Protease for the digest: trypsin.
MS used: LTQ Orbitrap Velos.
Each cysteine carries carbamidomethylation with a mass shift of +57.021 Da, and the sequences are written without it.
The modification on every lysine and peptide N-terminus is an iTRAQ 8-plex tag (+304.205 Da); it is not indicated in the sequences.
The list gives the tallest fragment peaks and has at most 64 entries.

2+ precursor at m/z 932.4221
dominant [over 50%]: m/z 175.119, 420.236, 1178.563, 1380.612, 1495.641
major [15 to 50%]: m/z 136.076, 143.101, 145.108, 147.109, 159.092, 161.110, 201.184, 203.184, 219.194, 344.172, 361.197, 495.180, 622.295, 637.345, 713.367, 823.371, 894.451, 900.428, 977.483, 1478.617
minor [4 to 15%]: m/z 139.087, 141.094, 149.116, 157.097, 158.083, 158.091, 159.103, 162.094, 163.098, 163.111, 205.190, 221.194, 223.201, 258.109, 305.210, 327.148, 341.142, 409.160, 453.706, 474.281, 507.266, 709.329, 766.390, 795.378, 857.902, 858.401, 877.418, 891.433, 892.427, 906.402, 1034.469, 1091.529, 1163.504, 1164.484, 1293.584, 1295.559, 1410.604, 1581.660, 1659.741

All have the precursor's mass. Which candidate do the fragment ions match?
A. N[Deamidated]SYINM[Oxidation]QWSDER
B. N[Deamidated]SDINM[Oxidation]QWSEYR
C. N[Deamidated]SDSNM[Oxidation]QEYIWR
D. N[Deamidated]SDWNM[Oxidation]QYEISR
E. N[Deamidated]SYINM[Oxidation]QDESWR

Answer: C (N[Deamidated]SDSNM[Oxidation]QEYIWR).

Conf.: 0.99
Peak identities:
136.076 → immonium Y
158.091 → y1-NH3
159.092 → immonium W
175.119 → y1
305.210 → tag ion
344.172 → y2-NH3
361.197 → y2
420.236 → b1
474.281 → y3
507.266 → b2
622.295 → b3
637.345 → y4
709.329 → b4
766.390 → y5
795.378 → a5
823.371 → b5
877.418 → y6-NH3
894.451 → y6
900.428 → prec-CH4SO++
906.402 → b6-CH4SO
977.483 → y7-CH4SO
1034.469 → b7-CH4SO
1091.529 → y8-CH4SO
1163.504 → b8-CH4SO
1178.563 → y9-CH4SO
1293.584 → y10-CH4SO
1380.612 → y11-CH4SO